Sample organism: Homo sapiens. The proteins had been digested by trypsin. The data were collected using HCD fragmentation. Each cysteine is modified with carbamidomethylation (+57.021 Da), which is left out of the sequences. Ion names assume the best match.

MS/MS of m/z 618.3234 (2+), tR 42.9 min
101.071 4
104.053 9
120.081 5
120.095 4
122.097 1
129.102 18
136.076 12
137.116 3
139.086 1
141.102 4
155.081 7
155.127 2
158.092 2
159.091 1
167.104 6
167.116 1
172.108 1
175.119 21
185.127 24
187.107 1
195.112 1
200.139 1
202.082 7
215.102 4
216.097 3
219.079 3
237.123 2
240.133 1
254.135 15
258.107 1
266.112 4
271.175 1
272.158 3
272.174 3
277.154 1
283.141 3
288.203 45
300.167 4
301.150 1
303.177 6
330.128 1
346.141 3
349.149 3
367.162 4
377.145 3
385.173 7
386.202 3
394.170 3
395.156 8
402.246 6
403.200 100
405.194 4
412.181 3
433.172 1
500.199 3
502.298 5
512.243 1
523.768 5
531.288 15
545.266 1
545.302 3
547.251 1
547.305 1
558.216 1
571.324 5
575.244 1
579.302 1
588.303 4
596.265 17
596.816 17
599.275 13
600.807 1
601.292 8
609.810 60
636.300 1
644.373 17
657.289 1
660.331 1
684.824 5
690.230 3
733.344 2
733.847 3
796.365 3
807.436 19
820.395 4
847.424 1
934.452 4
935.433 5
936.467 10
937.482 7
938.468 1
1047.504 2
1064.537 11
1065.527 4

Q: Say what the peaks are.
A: y1+ at 175.119; y2+ at 303.177; y3+ at 402.246; y4+ at 531.288; y5+ at 644.373; y6+ at 807.436; y8+ at 1064.537; b1+ at 172.108; b2+ at 300.167; y1-NH3+ at 158.092; y8-NH3+ at 1047.504; y8-H2O++ at 523.768; b2-NH3+ at 283.141; b3-NH3+ at 412.181; b4-NH3+ at 575.244; a2+ at 272.174; prec-NH3++ at 609.810; imm. Q at 101.071; imm. Y at 136.076

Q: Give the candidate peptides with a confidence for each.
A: (carb)-KQEYLEVQR
Conf.: secure